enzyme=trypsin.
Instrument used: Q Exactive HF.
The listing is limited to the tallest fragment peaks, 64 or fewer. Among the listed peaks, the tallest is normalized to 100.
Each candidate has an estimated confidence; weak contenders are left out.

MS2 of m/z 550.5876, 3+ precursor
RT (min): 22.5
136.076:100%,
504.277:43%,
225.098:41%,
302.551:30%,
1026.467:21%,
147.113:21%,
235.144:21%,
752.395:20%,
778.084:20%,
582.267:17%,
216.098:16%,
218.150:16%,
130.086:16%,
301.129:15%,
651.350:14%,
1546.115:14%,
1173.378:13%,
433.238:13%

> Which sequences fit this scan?
  VYHSHC(cam)NTFASQAK - very strong

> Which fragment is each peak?
m/z 147.113: y(1)
m/z 218.150: y(2)
m/z 433.238: y(4)
m/z 504.277: y(5)
m/z 651.350: y(6)
m/z 752.395: y(7)
m/z 1026.467: y(9)
m/z 582.267: y(10)^2
m/z 130.086: y(1)-17
m/z 235.144: a(2)
m/z 216.098: int. NT
m/z 225.098: int. HS
m/z 301.129: int. YH
m/z 136.076: Imm-Y